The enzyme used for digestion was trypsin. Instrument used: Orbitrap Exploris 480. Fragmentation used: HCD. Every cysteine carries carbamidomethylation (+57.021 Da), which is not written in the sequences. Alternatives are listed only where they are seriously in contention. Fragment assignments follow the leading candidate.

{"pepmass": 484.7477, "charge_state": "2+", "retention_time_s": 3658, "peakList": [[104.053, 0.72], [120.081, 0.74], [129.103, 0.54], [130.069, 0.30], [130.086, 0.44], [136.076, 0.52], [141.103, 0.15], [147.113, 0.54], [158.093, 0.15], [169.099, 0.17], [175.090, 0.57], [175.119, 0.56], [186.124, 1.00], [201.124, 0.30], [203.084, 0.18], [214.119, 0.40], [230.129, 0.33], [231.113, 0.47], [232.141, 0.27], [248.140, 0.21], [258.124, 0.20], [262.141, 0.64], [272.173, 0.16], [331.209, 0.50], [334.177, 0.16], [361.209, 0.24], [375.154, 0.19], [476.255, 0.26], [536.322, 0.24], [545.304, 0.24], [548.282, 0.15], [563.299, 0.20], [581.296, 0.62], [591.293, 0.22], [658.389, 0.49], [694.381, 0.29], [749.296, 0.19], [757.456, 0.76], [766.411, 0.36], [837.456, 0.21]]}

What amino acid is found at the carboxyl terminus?
The residue is arginine (R).

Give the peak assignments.
Imm-F (120.08) | Imm-M (104.05) | a2 (175.09) | y1 (175.12) | y6 (766.41) | y4 (536.32) | y7 (837.46) | b2 (203.08) | y1-NH3 (158.09)

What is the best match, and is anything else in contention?
MATETFLR
Certainty: high, 98%

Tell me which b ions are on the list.
b2.

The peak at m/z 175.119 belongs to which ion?
The ion y1 accounts for m/z 175.119: the last residue (R), charge 1+.

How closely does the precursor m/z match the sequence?
m/z (calc) = 484.7471; error = +1.2 ppm.